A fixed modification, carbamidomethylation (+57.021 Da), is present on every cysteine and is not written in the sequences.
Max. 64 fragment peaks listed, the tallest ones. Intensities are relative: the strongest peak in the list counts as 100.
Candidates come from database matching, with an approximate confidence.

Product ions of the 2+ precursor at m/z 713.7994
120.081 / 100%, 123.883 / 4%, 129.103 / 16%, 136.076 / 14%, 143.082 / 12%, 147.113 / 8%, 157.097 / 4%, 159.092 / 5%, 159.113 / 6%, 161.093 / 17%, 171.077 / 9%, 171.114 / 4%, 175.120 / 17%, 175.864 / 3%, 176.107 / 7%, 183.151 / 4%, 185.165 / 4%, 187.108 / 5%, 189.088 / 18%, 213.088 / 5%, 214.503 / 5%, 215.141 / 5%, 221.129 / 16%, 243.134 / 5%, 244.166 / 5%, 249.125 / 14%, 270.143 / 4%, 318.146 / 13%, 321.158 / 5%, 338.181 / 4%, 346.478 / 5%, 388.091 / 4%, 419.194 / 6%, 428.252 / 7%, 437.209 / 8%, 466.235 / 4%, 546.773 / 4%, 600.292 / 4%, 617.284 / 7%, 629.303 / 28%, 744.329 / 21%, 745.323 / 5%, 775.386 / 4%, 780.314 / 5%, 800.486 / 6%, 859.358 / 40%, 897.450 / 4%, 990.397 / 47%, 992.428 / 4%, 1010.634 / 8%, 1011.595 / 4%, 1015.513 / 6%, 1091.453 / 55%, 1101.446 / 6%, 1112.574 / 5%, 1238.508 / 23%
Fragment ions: imm. F at 120.081, imm. Y at 136.076, a2 at 161.093, b2-H2O at 171.077, y1 at 175.120, b2 at 189.088, int(TF-CO) at 221.129, int(TF) at 249.125, b3-H2O at 318.146, y2-NH3 at 321.158, y2 at 338.181, b4-H2O at 419.194, b4 at 437.209, y3 at 466.235, y4 at 629.303, y5 at 744.329, y6 at 859.358, y7 at 990.397, y8 at 1091.453, y9 at 1238.508
Top candidate: STFTMDDYQYR
Probability: 0.99
Molecular formula: C62H87N15O22S
Monoisotopic mass: 1425.5871 Da
Share of listed intensity explained: 70%
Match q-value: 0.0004
Order taken from the database: S1-T2

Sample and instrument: Proteolytic enzyme: trypsin. Spectrometer: Q Exactive HF.